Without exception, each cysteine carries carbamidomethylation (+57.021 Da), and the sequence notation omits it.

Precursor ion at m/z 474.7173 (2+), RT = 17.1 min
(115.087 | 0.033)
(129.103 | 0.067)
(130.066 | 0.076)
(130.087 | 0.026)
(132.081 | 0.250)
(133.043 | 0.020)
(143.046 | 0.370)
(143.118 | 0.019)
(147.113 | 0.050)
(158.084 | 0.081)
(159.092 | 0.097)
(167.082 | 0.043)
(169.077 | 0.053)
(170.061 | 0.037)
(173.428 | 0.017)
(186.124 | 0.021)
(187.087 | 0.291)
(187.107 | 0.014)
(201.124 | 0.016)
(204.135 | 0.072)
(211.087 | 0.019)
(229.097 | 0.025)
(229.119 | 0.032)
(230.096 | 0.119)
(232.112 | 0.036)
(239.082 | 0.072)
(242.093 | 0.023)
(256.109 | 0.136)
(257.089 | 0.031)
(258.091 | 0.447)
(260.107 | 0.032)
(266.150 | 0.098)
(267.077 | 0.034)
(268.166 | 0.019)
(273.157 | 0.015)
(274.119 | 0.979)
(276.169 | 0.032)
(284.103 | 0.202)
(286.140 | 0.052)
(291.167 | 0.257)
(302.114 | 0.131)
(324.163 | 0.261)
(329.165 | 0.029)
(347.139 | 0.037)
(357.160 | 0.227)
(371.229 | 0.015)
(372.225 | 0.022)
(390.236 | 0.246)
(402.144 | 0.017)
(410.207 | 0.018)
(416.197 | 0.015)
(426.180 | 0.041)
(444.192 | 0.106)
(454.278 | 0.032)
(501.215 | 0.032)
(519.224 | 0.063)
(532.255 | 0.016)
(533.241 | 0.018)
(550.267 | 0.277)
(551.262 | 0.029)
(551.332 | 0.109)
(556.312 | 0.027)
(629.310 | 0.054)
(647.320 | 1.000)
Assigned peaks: 647.320 -> y6, 274.119 -> a2, 258.091 -> PC internal, 550.267 -> y5, 324.163 -> y6++, 291.167 -> y3, 390.236 -> y4, 357.160 -> PCV internal, 284.103 -> b2-H2O, 302.114 -> b2, 230.096 -> PC-CO internal, 444.192 -> PCVS internal, 159.092 -> imm(W), 204.135 -> y2, 129.103 -> y1-H2O, 629.310 -> y6-H2O, 147.113 -> y1, 347.139 -> CVS internal, 232.112 -> CV-CO internal, 501.215 -> PCVSG internal, 260.107 -> CV internal, 130.087 -> y1-NH3, 372.225 -> y4-H2O, 186.124 -> y2-H2O, 133.043 -> imm(C(cam)), 533.241 -> y5-NH3, 532.255 -> y5-H2O, 273.157 -> y3-H2O, 187.107 -> y2-NH3
Potential peptides:
  DWPCVSGK, very strong
Modified residues: only the fixed ones
Precursor error: +3.1 ppm
Backbone bonds with an ion: 6 of 7
Precursor neutral mass: 947.420 Da
Residues whose order the peaks leave open: D1-W2

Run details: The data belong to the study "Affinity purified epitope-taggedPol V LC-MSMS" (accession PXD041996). The material is from Arabidopsis thaliana. Sample conditions: strain: T87 cell line; material: cultured cells; genotype: stably expressing 3xFLAG-10xHis-NRPE1 and GFP; extract: anti-FLAG affinity purified Pol V complex; medium: JPL3 medium. Digestion protease: trypsin. Fragmentation was carried out by HCD, with Q Exactive as the instrument.